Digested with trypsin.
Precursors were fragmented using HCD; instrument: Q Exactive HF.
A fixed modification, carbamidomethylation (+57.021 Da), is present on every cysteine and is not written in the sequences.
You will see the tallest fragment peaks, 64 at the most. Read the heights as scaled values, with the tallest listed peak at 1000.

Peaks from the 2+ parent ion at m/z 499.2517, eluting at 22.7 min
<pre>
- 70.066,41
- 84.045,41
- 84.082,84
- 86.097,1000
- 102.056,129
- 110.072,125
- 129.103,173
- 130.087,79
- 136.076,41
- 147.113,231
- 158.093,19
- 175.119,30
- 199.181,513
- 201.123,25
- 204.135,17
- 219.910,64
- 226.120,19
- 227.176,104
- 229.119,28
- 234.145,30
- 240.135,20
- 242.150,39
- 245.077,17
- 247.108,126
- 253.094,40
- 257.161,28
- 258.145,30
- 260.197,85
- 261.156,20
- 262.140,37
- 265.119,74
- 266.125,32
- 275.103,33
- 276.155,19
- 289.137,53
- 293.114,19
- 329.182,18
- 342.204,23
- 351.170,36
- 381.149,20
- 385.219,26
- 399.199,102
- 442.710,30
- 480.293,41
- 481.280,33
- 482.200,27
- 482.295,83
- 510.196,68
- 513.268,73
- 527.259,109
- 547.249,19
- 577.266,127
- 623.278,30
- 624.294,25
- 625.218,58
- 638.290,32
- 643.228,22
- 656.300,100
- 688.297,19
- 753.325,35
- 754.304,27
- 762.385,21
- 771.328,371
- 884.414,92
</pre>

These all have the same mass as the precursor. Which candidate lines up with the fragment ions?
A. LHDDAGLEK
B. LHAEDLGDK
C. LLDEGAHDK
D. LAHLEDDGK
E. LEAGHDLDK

LLDEGAHDK, choice C. Match counts for b and y ions: 4 for A, 5 for B, 10 for C, 4 for D and 5 for E.

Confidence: confident, 99%
Peak labels: 86.097 (imm(L/I)), 199.181 (a2), 771.328 (y7), 147.113 (y1), 129.103 (y1-H2O), 102.056 (imm(E)), 110.072 (imm(H)), 527.259 (y5), 227.176 (b2), 399.199 (y3), 656.300 (y6), 884.414 (y8), 84.082 (imm(K-NH3)), 130.087 (y1-NH3), 84.045 (imm(E-H2O)), 253.094 (HD internal), 262.140 (y2), 753.325 (y7-H2O), 266.125 (GAH internal), 638.290 (y6-H2O), 442.710 (y8²⁺), 229.119 (LD internal), 754.304 (y7-NH3), 201.123 (LD-CO internal), 342.204 (b3), 245.077 (DE internal)